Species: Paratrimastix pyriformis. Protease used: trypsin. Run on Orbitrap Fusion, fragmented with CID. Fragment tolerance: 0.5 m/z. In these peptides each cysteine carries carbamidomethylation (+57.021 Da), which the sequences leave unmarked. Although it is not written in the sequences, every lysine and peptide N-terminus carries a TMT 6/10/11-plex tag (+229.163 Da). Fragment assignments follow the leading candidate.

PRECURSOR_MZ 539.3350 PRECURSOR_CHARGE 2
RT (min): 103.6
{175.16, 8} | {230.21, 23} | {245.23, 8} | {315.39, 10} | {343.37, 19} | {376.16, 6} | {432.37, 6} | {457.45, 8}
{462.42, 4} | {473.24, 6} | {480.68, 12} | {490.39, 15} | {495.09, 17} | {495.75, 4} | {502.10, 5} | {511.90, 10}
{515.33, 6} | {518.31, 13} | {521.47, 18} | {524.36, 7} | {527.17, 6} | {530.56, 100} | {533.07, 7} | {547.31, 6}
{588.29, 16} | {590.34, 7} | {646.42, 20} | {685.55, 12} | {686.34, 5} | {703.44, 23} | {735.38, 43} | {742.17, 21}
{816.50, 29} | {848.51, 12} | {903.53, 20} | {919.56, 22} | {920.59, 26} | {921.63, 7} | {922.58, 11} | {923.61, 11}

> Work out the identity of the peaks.
175.16 y1; 432.37 y4; 588.29 y6; 735.38 y7; 343.37 b1; 490.39 b2; 547.31 b3; 646.42 b4; 703.44 b5; 816.50 b6; 903.53 b7; 245.23 y2-17; 315.39 a1; 462.42 a2; 530.56 parent-18^2

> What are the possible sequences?
#1 LFGVGLSR, probability 99%

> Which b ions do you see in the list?
b1, b2, b3, b4, b5, b6 and b7.

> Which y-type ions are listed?
y1, y4, y6 and y7.